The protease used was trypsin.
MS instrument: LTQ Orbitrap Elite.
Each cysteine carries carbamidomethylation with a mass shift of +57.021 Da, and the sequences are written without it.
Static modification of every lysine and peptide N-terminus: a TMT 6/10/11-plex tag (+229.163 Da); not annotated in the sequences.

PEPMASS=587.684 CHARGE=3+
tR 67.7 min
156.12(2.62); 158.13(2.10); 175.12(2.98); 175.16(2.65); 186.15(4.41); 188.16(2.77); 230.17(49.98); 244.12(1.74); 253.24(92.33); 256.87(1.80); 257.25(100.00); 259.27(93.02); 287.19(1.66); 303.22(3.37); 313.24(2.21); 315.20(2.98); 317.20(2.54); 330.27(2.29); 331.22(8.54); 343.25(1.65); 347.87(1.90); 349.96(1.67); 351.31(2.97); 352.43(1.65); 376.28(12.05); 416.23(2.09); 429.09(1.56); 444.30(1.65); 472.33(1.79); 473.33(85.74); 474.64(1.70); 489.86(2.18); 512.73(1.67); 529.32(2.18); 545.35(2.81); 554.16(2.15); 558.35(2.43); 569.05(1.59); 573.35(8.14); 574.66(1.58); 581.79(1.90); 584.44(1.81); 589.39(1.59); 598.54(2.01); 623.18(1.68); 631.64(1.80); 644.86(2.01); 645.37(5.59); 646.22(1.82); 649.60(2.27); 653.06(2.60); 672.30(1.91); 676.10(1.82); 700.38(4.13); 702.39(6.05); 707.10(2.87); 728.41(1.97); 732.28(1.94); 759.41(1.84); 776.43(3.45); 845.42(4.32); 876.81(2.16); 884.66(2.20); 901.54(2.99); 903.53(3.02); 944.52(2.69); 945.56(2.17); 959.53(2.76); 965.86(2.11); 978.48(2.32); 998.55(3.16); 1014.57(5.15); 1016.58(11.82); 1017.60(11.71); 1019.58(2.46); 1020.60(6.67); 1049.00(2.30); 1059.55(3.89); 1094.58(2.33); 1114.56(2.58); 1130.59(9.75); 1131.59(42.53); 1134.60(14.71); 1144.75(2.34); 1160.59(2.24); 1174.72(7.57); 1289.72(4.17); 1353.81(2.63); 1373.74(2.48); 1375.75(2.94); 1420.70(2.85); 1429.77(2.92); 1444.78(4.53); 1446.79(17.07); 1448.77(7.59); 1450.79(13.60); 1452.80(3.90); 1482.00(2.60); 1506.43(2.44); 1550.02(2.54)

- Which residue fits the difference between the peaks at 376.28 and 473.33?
  For a gap of 97.05, the match is proline (P), with residue mass 97.05.

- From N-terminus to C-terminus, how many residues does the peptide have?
  10 residues.

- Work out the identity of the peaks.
  y1 at 376.28, y2 at 473.33, b1 at 331.22, b2 at 444.30, b3 at 573.35, b4 at 702.39, b5 at 759.41, b8++ at 644.86, a1 at 303.22, a3 at 545.35, whole tag at 230.17

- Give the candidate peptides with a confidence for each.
  TLEEGKGDPK
ID confidence: near certain, 99%
Also possible: -